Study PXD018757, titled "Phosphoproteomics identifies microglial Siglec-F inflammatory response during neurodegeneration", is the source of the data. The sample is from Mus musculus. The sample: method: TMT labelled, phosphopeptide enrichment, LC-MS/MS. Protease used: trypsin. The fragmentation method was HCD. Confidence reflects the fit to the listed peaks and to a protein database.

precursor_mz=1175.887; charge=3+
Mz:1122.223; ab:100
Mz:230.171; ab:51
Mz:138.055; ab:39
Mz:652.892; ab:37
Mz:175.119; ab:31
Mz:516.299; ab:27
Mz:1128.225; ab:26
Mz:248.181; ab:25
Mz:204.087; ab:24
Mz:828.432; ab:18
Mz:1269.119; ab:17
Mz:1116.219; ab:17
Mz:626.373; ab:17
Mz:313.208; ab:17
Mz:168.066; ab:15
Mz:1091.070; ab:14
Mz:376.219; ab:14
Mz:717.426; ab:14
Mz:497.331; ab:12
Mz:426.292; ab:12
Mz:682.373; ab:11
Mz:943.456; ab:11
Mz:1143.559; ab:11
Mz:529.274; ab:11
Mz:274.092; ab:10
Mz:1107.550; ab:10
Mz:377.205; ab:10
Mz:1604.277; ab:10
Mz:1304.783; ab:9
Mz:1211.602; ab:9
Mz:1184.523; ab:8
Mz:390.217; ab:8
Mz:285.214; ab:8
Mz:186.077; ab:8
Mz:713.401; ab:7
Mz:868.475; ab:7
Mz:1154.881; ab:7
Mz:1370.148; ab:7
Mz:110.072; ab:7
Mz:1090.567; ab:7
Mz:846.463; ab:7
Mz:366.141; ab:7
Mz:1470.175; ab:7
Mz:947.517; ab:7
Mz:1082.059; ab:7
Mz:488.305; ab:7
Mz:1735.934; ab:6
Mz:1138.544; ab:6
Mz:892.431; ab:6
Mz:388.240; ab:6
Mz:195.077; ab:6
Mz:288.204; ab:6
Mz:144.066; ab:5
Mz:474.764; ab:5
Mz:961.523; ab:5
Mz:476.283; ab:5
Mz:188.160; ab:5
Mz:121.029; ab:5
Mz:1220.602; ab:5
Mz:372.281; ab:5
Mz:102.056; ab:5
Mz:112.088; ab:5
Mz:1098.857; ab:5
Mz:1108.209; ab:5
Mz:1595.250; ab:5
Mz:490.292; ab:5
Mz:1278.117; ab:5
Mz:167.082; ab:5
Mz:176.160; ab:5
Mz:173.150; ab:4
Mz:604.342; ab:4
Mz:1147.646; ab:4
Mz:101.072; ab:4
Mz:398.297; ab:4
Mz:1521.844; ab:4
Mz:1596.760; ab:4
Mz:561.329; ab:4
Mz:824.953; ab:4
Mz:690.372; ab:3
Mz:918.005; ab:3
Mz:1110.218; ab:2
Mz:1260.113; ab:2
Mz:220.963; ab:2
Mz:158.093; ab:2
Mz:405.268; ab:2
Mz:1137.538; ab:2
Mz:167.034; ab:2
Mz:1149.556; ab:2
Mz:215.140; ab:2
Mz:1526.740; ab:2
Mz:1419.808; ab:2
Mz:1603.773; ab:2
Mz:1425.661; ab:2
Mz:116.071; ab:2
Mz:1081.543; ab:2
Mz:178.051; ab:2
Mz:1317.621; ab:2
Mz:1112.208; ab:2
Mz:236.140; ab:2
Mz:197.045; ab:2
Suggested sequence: [TMT6plex]-M[Oxidation]LAESDDS[Phospho]GDEESVSQTDK[TMT6plex]TELQSTLR
Est. probability: 80%
Competing matches: [TMT6plex]-M[Oxidation]LAES[Phospho]DDSGDEESVSQTDK[TMT6plex]TELQSTLR, probability 15%
Protein match: Oxysterol-binding protein 1 (Osbp, Q3B7Z2) | Location: 184-210
Marked peaks, assuming the first: 175.119 y(1)+ | 288.204 y(2)+ | 476.283 y(4)+ | 604.342 y(5)+ | 717.426 y(6)+ | 846.463 y(7)+ | 947.517 y(8)+ | 1304.783 y(9)+ | 652.892 y(9)++ | 1419.808 y(10)+ | 824.953 y(12)++ | 1735.934 y(13)+ | 868.475 y(13)++ | 918.005 y(14)++ | 961.523 y(15)++ | 1090.567 y(17)++ | 1317.621 y(21)++ | 377.205 b(1)+ | 490.292 b(2)+ | 561.329 b(3)+ | 690.372 b(4)+ | 892.431 b(6)+ | 158.093 y(1)-NH3+ | 1082.059 y(17)-NH3++ | 426.292 b(2)-CH4SO+ | 497.331 b(3)-CH4SO+ | 626.373 b(4)-CH4SO+ | 713.401 b(5)-CH4SO+ | 828.432 b(6)-CH4SO+ | 943.456 b(7)-CH4SO+ | 101.072 imm. Q | 102.056 imm. E | 112.088 imm. R-NH3 | 230.171 whole tag | 1091.070 y(17)++ isotope